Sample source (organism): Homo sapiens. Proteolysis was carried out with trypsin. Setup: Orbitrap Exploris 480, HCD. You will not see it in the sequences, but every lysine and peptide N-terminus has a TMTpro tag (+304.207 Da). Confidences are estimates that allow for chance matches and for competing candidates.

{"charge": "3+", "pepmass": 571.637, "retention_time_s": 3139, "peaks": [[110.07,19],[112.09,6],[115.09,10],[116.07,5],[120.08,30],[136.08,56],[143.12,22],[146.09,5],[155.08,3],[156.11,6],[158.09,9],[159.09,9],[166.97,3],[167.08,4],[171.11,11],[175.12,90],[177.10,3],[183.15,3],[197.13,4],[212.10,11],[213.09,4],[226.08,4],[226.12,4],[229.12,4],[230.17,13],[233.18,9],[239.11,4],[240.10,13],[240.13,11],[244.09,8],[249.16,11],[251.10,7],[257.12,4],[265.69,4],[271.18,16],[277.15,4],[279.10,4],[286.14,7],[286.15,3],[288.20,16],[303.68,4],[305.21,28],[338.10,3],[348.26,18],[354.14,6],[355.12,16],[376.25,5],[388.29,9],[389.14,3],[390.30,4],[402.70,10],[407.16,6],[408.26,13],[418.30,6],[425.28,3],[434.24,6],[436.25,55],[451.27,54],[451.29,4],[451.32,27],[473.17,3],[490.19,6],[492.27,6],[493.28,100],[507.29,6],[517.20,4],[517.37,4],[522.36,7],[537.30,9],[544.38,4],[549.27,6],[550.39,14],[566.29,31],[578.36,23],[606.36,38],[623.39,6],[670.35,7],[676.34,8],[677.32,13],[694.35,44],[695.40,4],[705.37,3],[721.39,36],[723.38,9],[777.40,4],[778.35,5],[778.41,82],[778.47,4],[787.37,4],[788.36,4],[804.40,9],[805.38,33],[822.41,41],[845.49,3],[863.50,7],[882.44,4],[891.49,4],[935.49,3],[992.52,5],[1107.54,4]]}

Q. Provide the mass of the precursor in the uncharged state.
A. A neutral mass of 1711.889 Da follows from (m/z − 1.00728) × 3.

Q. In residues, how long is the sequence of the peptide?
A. 12 residues long.

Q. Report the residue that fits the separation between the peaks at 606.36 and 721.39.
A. A gap of 115.03 fits aspartate (D), residue mass 115.03.

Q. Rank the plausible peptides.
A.
* MGLDGLQQDYIR 99%

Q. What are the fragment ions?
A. 112.09 R-NH3 immonium | 136.08 Y immonium | 143.12 internal-GL-CO | 158.09 y1-NH3 | 171.11 internal-GL | 175.12 y1 | 229.12 internal-LD | 244.09 internal-QD | 249.16 internal-YI-CO | 251.10 internal-DY-CO | 257.12 internal-QQ | 271.18 y2-NH3 | 277.15 internal-YI | 279.10 internal-DY | 286.14 internal-GLD | 288.20 y2 | 305.21 whole tag | 402.70 y6-H2O^2 | 407.16 internal-QDY | 408.26 a1 | 434.24 y3-NH3 | 436.25 b1 | 451.27 y3 | 493.28 b2 | 549.27 y4-NH3 | 566.29 y4 | 578.36 a3 | 606.36 b3 | 676.34 y5-H2O | 677.32 y5-NH3 | 694.35 y5 | 721.39 b4 | 778.41 b5 | 804.40 y6-H2O | 805.38 y6-NH3 | 822.41 y6 | 863.50 a6 | 891.49 b6 | 935.49 y7 | 992.52 y8 | 1107.54 y9